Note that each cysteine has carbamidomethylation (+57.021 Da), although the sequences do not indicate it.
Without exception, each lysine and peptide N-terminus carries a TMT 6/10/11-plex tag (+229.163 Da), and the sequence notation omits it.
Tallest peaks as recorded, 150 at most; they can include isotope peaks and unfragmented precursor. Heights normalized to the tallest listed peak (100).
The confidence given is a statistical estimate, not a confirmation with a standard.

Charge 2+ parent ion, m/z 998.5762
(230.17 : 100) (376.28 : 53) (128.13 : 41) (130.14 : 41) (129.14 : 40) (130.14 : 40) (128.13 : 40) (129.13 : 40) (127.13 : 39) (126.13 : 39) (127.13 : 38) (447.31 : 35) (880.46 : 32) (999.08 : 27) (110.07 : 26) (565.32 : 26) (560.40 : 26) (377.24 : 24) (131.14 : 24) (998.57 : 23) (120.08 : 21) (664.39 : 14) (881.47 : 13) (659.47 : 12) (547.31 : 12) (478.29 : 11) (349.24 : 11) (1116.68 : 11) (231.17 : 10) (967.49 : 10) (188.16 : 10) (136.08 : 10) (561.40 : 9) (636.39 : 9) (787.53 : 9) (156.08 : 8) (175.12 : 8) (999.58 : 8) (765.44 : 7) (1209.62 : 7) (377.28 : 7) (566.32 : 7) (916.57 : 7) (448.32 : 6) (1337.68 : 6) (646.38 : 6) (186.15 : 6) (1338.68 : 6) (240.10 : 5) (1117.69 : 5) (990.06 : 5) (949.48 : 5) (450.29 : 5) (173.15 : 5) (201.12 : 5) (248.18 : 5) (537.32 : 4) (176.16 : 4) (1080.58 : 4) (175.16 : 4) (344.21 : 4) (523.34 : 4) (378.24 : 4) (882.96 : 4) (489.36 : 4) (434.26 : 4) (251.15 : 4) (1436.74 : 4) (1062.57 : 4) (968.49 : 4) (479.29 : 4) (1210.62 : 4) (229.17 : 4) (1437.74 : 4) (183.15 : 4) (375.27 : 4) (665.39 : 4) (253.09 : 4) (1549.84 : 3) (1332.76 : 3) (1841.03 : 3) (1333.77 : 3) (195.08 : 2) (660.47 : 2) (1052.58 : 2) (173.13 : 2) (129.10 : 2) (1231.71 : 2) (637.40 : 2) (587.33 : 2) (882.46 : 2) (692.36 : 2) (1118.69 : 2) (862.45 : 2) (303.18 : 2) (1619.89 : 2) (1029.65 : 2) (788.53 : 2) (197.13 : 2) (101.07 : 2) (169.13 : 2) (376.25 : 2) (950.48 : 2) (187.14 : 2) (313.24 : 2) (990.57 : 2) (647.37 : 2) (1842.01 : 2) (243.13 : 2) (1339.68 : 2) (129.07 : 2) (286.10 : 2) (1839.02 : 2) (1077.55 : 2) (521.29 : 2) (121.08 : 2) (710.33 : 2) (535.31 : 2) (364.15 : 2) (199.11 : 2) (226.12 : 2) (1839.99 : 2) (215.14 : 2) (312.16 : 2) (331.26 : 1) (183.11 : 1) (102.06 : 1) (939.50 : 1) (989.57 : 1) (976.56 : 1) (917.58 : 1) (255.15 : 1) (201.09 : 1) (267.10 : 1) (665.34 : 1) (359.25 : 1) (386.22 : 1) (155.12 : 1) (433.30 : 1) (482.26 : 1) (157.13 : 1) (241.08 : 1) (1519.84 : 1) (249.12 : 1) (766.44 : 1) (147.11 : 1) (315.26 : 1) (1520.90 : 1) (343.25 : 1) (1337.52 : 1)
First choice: FTSVTDSLEQVLAK
P(correct): 99%
PTMs: only the fixed ones
Formula: C84[13C]8H152N18[15N]2O28
Taxon: Mus musculus
Measured neutral mass: 1995.138 Da
Marked peaks: 376.28 (y1 +K); 447.31 (y2 +A); 560.40 (y3 +L); 659.47 (y4 +V); 787.53 (y5 +Q); 916.57 (y6 +E); 1029.65 (y7 +L); 1116.68 (y8 +S); 1231.71 (y9 +D); 1332.76 (y10 +T); 377.24 (b1 +F); 478.29 (b2 +T); 565.32 (b3 +S); 664.39 (b4 +V); 765.44 (b5 +T); 880.46 (b6 +D); 967.49 (b7 +S); 1080.58 (b8 +L); 1209.62 (b9 +E); 1337.68 (b10 +Q); 1436.74 (b11 +V); 1549.84 (b12 +L); 359.25 (y1-NH3); 547.31 (b3-H2O); 646.38 (b4-H2O); 862.45 (b6-H2O); 949.48 (b7-H2O); 1062.57 (b8-H2O); 349.24 (a1); 450.29 (a2); 537.32 (a3); 636.39 (a4); 939.50 (a7); 1052.58 (a8); 989.57 (parent-H2O^2); 990.06 (parent-NH3^2); 998.57 (parent^2); 173.13 (int(VT-CO)); 183.11 (int(VT-H2O)); 201.12 (int(VT)); 215.14 (int(LE-CO)); 243.13 (int(LE)); 101.07 (imm. Q); 102.06 (imm. E); 120.08 (imm. F); 230.17 (whole tag); 126.13 (reporter ion); 127.13 (reporter ion); 127.13 (reporter ion); 128.13 (reporter ion); 128.13 (reporter ion); 129.13 (reporter ion); 129.14 (reporter ion); 130.14 (reporter ion); 130.14 (reporter ion); 131.14 (reporter ion); 121.08 (imm. F+i); 231.17 (whole tag+i); 377.28 (y1+i); 378.24 (b1+i); 448.32 (y2+i); 479.29 (b2+i); 561.40 (y3+i); 566.32 (b3+i); 637.40 (a4+i); 660.47 (y4+i); 665.39 (b4+i); 766.44 (b5+i); 788.53 (y5+i); 881.47 (b6+i); 882.46 (b6+2i); 917.58 (y6+i); 950.48 (b7-H2O+i); 968.49 (b7+i); 990.57 (parent-NH3^2+i); 999.08 (parent^2+i); 999.58 (parent^2+2i); 1117.69 (y8+i); 1118.69 (y8+2i); 1210.62 (b9+i); 1333.77 (y10+i); 1338.68 (b10+i); 1339.68 (b10+2i); 1437.74 (b11+i)

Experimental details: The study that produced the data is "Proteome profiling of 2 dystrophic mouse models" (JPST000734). The material is from Mus musculus. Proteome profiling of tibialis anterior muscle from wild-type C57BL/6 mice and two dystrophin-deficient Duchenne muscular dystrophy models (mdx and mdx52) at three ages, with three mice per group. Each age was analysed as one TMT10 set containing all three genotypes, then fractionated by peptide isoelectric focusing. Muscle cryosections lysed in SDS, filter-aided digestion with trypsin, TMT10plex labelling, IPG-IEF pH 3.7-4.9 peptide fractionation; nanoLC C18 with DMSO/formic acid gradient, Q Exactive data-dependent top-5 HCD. Conditions of this sample: strain: C57BL/6 background; material: tibialis anterior muscle; health: mixed: healthy and Duchenne muscular dystrophy models; multiplexed genotypes: wild type, mdx, mdx52 (3 mice each); fraction: IEF fraction 18. For digestion, trypsin was used. Instrument: Q Exactive; fragmentation: HCD.